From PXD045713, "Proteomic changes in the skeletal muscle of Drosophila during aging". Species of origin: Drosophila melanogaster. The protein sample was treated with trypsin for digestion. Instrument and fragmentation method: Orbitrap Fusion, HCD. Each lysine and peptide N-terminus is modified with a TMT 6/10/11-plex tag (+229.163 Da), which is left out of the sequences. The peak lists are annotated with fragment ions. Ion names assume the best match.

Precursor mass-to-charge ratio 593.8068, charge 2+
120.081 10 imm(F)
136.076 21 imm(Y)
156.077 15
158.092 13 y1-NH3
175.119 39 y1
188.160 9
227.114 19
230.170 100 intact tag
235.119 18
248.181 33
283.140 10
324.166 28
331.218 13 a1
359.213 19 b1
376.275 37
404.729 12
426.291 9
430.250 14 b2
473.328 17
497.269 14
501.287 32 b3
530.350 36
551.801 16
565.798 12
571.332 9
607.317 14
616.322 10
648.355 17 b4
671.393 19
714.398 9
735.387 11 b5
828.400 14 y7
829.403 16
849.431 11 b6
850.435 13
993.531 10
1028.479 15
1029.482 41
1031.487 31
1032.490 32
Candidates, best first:
1) EAAFSNYR [99%]
Molecular formula: C50[13C]4H80N13[15N]O16; Monoisotopic mass: 1185.5981 Da; Matched intensity: 39%; Bonds covered: 7 of 7; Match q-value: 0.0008; Observed mass: 1185.599 Da; Stretches of unproven order: none